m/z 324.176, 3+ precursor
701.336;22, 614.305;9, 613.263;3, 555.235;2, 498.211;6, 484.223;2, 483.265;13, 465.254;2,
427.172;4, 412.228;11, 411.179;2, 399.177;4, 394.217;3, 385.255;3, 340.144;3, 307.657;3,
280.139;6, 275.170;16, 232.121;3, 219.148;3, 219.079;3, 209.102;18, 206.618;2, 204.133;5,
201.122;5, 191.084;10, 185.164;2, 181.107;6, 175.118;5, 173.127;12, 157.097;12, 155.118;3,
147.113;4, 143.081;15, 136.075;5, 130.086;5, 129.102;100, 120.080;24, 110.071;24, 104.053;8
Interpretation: GVLSMAHAGK [0.99]
Mods: none
Elemental formula: C41H71N13O12S
Order not fixed by the main ion series: G1-V2
Assigned peaks:
a2: 129.10
Imm-H: 110.07
y7: 701.34
int AH: 209.10
y3: 275.17
y5: 483.27
int LS-CO: 173.13
b2: 157.10
y4: 412.23
int SM-CO: 191.08
y6: 614.31
Imm-M: 104.05
int AH-CO: 181.11
int AHA: 280.14
int LS: 201.12
y2: 204.13
y1-NH3: 130.09
int SMAH: 427.17
y1: 147.11
y6^2: 307.66
int MAH: 340.14
int SM: 219.08
y4-H2O: 394.22
y4^2: 206.62
int MAHA: 411.18

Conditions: Digestion of the proteins employed trypsin. The spectra were recorded on Q Exactive. Processing: isotope clusters collapsed and converted to charge 1; other peaks left as measured.